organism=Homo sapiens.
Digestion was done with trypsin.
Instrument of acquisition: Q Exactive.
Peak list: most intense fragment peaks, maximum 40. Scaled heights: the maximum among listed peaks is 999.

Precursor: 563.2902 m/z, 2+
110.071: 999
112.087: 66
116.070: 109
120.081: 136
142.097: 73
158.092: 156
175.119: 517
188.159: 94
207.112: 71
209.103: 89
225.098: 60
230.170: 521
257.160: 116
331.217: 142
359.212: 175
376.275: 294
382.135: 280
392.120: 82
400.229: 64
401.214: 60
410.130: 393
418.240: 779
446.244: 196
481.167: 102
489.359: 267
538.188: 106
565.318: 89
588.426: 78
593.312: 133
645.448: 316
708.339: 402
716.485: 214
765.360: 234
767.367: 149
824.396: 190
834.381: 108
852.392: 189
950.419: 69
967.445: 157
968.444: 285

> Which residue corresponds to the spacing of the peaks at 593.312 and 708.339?
Delta = 115.027; match: aspartate (D) (residue mass 115.027).

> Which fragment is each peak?
| m/z | ion |
|---|---|
| 175.12 | y1 +R |
| 418.24 | y4 +GSV |
| 767.37 | y7 +SFD |
| 359.21 | b1 +(tmt)-E |
| 446.24 | b2 +S |
| 593.31 | b3 +F |
| 708.34 | b4 +D |
| 765.36 | b5 +G |
| 852.39 | b6 +S |
| 158.09 | y1-NH3 |
| 257.16 | y2-NH3 |
| 400.23 | y4-H2O |
| 401.21 | y4-NH3 |
| 834.38 | b6-H2O |
| 331.22 | a1 |
| 565.32 | a3 |
| 824.40 | a6 |
| 112.09 | immonium R-NH3 |
| 120.08 | immonium F |
| 230.17 | tag ion |

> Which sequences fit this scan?
1. (tmt)-ESFDGSVR (near certain)

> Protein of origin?
Nucleolin (NCL, P19338), residues 590 to 597.

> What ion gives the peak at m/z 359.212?
m/z 359.212 is assigned as b1, that is, the first residue (E), charge 1+.